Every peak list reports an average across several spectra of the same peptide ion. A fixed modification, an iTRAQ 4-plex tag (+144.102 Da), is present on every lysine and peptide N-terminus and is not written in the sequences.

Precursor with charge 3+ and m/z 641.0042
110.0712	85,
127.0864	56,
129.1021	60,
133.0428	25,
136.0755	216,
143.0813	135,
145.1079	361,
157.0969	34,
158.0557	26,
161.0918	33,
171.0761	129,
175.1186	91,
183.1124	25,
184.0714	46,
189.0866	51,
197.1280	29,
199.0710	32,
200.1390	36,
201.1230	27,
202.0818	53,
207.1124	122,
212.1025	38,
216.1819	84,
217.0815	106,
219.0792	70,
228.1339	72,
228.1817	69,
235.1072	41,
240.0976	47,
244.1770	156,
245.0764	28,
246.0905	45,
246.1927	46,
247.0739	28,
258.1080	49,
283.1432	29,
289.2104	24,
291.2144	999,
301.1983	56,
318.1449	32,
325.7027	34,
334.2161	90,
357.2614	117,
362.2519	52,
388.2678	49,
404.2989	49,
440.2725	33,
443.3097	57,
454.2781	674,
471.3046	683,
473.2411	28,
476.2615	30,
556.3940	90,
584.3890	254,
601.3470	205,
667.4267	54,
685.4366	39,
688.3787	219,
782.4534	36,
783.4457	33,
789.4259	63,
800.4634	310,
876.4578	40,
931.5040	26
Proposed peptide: VLNITDMNSTSFYK [0.99]
Modifications: only the fixed ones
Theoretical neutral mass: 1919.9906 Da
Matched intensity: 80%
Stretches of unproven order: none
Fragment ions: 291.2144 is y1, 471.3046 is b3, 454.2781 is y2, 145.1079 is whole tag, 800.4634 is b6, 584.3890 is b4, 688.3787 is y4, 136.0755 is imm. Y, 601.3470 is y3, 244.1770 is b1, 171.0761 is ST-H2O internal, 207.1124 is SF-CO internal, 357.2614 is b2, 217.0815 is TD internal, 556.3940 is a4, 216.1819 is a1, 228.1339 is LN internal, 219.0792 is DM-CO internal, 789.4259 is y5, 443.3097 is a3, 667.4267 is b5-H2O, 202.0818 is NS internal, 189.0866 is ST internal, 184.0714 is NS-H2O internal, 246.0905 is MN internal, 235.1072 is SF internal, 876.4578 is y6, 685.4366 is b5, 782.4534 is b6-H2O, 200.1390 is LN-CO internal, 161.0918 is ST-CO internal, 783.4457 is b6-H2O M+1, 199.0710 is TD-H2O internal, 247.0739 is DM internal, 931.5040 is b7

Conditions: The sample was prepared from Plasmodium falciparum. How were the ions fragmented? By HCD.